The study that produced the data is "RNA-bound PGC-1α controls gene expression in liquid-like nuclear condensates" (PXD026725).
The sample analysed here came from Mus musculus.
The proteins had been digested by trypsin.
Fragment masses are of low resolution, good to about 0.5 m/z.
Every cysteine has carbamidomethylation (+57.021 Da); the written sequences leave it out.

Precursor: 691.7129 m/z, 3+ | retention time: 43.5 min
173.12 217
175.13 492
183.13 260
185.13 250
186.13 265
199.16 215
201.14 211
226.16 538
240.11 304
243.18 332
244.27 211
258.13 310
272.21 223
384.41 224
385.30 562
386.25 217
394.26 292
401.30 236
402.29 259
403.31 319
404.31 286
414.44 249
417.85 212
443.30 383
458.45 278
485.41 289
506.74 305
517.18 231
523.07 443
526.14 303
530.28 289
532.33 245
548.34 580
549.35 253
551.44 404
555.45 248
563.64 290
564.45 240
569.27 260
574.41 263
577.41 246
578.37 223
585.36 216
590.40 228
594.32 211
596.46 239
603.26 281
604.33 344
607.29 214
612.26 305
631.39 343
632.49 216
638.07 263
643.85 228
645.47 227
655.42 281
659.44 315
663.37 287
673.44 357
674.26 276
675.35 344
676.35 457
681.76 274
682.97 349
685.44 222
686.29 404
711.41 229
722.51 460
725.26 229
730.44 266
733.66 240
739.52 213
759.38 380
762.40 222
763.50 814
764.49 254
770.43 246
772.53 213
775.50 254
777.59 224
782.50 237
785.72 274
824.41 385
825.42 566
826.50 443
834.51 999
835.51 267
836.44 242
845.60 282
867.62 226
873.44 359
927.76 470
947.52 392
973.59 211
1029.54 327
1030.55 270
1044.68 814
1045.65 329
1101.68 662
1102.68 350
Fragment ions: y7 834.51 | y6 763.50 | y9 1044.68 | y10 1101.68 | y4 548.34 | y3 385.30 | y1 175.13 | y5 676.35 | y9²⁺ 523.07 | y10²⁺ 551.44 | y8 947.52 | b7 759.38 | b8 873.44 | y10 iso1 1102.68 | b3 243.18 | y9 iso1 1045.65 | b10 1029.54 | b10 iso1 1030.55 | y7 iso1 835.51 | y6 iso1 764.49 | y4 iso1 549.35 | y15²⁺ 867.62 | y13²⁺ 739.52 | y7²⁺ 417.85
Candidate sequences:
1. GGQPKQYNVGPLASKYPLR (99%)
Formula: C94H149N27O26
Calculated monoisotopic mass: 2072.1167 Da
Precursor error: +0.1 ppm
Matched intensity: 33%
Backbone bonds with an ion: 14 of 18
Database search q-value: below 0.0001
From protein: Fibronectin (Fn1, P11276)
Precursor neutral mass: 2072.117 Da